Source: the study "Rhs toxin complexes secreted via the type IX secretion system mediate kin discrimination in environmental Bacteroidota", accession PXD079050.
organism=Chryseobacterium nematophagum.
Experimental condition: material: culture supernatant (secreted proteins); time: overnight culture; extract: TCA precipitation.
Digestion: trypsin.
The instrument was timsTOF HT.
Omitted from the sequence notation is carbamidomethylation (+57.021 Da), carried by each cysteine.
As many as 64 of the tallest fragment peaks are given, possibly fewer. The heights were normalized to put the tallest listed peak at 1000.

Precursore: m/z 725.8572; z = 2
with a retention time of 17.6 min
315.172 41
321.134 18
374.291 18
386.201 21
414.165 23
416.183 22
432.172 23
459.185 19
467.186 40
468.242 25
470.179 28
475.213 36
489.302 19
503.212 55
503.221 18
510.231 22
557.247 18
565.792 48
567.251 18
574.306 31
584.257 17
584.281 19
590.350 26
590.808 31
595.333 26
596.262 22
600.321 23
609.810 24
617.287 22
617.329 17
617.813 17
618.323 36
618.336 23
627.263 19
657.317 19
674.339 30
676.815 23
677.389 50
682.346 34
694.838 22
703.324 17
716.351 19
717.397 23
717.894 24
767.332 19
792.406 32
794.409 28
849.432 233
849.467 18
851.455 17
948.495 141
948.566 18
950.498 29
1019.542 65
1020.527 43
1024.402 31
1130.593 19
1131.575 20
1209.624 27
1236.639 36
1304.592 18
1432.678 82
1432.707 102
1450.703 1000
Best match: SQ(+0.98)SQAVGDSTDKVK - 0.95
Mods: deamidation on Q2
Molecular formula: C58H99N17O26
Precursor error: +3.5 ppm
Bond coverage: 11 of 13
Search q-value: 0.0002
From protein: Chaperonin GroEL (groL, A0A3M7TK91)
Position in protein: 132-145
Measured neutral mass: 1449.700 Da
Residues the ladder does not order: D11-V13
Peak identities: prec = 1450.703, y8 = 849.432, y9 = 948.495, y10 = 1019.542, b5 = 503.212, y6 = 677.389, y11-NH3^2 = 565.792, a5 = 475.213, y13^2 = 682.346, y7 = 792.406, y11^2 = 574.306, y5 = 590.350, b4 = 432.172, b4-H2O = 414.165, int. SQAV = 386.201, y4 = 489.302, b13 = 1304.592, y12^2 = 617.813, b6-H2O = 584.257